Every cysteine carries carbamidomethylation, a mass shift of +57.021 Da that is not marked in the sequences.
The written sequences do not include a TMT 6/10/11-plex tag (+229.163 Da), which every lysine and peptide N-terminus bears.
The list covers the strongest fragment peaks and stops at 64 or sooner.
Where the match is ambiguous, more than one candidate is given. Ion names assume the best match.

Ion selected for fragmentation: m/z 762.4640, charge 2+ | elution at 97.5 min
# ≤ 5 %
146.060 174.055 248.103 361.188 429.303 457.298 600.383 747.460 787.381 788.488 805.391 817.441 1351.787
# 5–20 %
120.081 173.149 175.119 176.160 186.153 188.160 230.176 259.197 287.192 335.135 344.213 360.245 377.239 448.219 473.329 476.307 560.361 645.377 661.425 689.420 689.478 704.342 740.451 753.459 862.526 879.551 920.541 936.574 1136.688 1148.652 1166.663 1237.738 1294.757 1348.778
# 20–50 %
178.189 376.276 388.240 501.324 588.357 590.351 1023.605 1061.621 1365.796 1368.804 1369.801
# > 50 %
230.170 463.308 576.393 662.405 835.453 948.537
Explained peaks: {"y1 +K": 376.276, "y2 +S": 463.308, "y3 +L": 576.393, "y4 +I": 689.478, "y5 +W[Trp->Kynurenin]": 879.551, "y6 +G": 936.574, "y7 +S": 1023.605, "y8 +L": 1136.688, "y9 +T": 1237.738, "b1 +G": 287.192, "b2 +T": 388.240, "b3 +L": 501.324, "b4 +S": 588.357, "b5 +G": 645.377, "b6 +W[Trp->Kynurenin]": 835.453, "b7 +I": 948.537, "b8 +L": 1061.621, "b9 +S": 1148.652, "y5-NH3": 862.526, "b6-H2O": 817.441, "a1": 259.197, "a2": 360.245, "a3": 473.329, "a4": 560.361, "a7": 920.541, "parent-H2O²⁺": 753.459, "int(GW[Trp->Kynurenin])": 248.103, "int(SGW[Trp->Kynurenin])": 335.135, "int(GW[Trp->Kynurenin]I)": 361.188, "int(LSGW[Trp->Kynurenin])": 448.219, "cleaved tag": 230.170}
Best candidate: GTLSGW[Trp->Kynurenin]ILSK (90%)
Modifications: oxidation to kynurenine on W6
Theoretical neutral mass: 1522.9125 Da
Error: +0.6 ppm
Bonds covered: 9 of 9
Protein match: Calnexin (CANX, P27824)
Position in protein: 78-87
Species: Homo sapiens
Measured neutral mass: 1522.913 Da
Residues the ladder does not order: none

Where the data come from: The biological material was derived from Homo sapiens. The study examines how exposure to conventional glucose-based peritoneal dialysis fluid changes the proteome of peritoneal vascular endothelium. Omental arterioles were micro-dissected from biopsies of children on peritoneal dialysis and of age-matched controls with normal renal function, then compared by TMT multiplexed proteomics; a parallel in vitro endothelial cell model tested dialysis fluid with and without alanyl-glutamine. Digestion: trypsin. Mass spectrometer: Q Exactive. Fragmentation method: HCD.